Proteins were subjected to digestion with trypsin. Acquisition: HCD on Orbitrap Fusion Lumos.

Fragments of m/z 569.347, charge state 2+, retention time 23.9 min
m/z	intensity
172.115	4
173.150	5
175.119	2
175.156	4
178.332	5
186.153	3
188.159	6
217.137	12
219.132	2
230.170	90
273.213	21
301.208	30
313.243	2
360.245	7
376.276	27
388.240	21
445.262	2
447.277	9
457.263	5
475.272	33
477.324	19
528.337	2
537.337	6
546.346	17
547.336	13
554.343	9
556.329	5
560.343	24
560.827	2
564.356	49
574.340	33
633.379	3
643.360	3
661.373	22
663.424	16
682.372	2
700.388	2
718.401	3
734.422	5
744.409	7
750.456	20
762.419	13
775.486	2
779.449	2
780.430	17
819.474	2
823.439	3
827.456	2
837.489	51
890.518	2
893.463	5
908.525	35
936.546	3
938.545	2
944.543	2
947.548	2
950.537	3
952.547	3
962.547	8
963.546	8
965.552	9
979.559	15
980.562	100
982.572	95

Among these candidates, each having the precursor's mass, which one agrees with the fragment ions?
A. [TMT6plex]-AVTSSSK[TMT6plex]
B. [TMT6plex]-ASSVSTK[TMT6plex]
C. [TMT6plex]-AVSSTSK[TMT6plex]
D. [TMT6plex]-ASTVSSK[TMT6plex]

B.

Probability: 0.99
What each peak is:
230.170: cleaved tag
837.489: y6+
564.356: y3+
574.340: b4+
475.272: b3+
301.208: b1+
376.276: y1+
560.343: prec-H2O++
661.373: b5+
388.240: b2+
273.213: a1+
750.456: y5+
477.324: y2+
546.346: y3-H2O+
663.424: y4+
762.419: b6+
447.277: a3+
360.245: a2+
744.409: b6-H2O+
556.329: b4-H2O+
734.422: a6+
457.263: b3-H2O+
643.360: b5-H2O+
633.379: a5+
819.474: y6-H2O+